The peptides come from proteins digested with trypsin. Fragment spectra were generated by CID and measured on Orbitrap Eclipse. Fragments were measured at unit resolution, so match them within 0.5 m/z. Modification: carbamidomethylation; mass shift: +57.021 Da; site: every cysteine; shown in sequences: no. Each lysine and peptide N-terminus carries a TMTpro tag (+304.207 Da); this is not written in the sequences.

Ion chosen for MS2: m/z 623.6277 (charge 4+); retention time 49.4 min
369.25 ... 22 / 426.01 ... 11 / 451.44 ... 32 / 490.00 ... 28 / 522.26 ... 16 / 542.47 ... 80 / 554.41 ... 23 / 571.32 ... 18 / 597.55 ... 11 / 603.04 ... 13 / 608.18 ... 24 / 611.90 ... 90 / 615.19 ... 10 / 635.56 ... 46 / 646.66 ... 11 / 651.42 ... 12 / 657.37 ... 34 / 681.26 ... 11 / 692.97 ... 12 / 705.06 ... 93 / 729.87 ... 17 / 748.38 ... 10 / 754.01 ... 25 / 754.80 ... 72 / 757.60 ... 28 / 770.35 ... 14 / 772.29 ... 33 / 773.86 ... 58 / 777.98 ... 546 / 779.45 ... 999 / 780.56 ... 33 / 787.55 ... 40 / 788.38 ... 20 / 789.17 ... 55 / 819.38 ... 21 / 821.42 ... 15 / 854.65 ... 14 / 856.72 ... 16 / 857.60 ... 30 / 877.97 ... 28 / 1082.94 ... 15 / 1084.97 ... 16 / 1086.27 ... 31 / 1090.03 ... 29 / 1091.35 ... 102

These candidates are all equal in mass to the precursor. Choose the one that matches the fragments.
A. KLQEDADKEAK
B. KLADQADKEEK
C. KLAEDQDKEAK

Result: A, KLQEDADKEAK. Series b and y, matched ions: 17 for A, 7 for B and 11 for C.

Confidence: 99%
Annotated peaks: 451.44: y1 | 635.56: y6 2+ | 757.60: y8 2+ | 877.97: y10 2+ | 369.25: b1 2+ | 490.00: b3 2+ | 554.41: b4 2+ | 611.90: b5 2+ | 705.06: b7 2+